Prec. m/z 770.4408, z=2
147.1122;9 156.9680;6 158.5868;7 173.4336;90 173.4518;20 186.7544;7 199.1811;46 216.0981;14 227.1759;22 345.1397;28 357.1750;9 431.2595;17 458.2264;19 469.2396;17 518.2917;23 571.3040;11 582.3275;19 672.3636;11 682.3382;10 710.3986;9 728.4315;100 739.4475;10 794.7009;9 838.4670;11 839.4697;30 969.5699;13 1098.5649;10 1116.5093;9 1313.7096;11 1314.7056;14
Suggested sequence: IITNELQPLSGNIK (fairly high, 90%)
Modifications: none | Elemental formula: C68H118N18O22 | Theoretical neutral mass: 1538.8668 Da | Error: +0.2 ppm | Intensity explained: 65% | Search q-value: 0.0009 | Protein's organism: Clostridioides difficile
Matched peaks:
  147.1122 y1 +K
  431.2595 y4 +GNI
  518.2917 y5 +S
  728.4315 y7 +PL
  969.5699 y9 +LQ
  1313.7096 y12 +TNE
  227.1759 b2 +II
  571.3040 b5 +TNE
  838.4670 y8-18
  839.4697 y8-17
  199.1811 a2
  216.0981 int. TN
  345.1397 int. TNE
  357.1750 int. NEL
  458.2264 int. ITNE
  469.2396 int. PLSGN
  1314.7056 y12 13C

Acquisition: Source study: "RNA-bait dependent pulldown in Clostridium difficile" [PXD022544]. In terms of species, the sample is from Clostridioides difficile 630. Conditions of this sample: strain: 630; material: cell lysate; extract: RNA-bait pull-down eluate (streptavidin beads). The proteins were cleaved with trypsin. The spectra come from Orbitrap Fusion, and fragmentation was by HCD.